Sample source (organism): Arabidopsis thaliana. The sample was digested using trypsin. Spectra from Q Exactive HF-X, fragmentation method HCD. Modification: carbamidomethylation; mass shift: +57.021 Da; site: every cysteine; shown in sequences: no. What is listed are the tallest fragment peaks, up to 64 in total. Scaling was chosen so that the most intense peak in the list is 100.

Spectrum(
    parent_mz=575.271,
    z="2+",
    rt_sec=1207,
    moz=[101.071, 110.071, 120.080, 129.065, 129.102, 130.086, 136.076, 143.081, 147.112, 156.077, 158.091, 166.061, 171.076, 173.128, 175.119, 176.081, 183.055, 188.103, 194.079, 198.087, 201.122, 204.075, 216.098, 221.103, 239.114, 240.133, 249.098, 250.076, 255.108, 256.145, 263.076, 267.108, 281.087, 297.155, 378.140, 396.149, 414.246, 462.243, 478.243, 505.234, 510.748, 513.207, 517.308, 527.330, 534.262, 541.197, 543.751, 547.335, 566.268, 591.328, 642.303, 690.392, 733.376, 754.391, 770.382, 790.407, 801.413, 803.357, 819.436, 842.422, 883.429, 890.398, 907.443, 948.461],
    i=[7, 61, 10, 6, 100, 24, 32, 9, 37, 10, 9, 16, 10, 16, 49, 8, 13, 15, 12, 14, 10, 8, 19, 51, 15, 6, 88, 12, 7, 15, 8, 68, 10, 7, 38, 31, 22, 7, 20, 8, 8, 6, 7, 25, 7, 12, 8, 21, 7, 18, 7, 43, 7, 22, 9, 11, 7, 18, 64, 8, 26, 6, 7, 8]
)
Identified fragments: 110.071 -> Imm-H | 136.076 -> Imm-Y | 158.091 -> y1-17 | 175.119 -> y1 | 239.114 -> a2 | 249.098 -> b2-18 | 267.108 -> b2 | 378.140 -> b3-18 | 396.149 -> b3 | 414.246 -> y4-64 | 478.243 -> y4 | 510.748 -> y8^2 | 527.330 -> y5-64 | 541.197 -> b4-18 | 566.268 -> precursor-18^2 | 591.328 -> y5 | 690.392 -> y6-64 | 754.391 -> y6 | 819.436 -> y7-64 | 883.429 -> y7
ID: EHEYIGM[Oxidation]VR [near certain]
Modified residues: oxidation on M7; Formula: C49H76N14O16S; Monoisotopic mass: 1148.5284 Da; Backbone bonds with an ion: 6 of 8; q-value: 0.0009; Protein: Geranylgeranyl diphosphate reductase, chloroplastic (CHLP, Q9CA67); Location: 138-146; Precursor neutral mass: 1148.527 Da; Order not shown by the fragments: G6-V8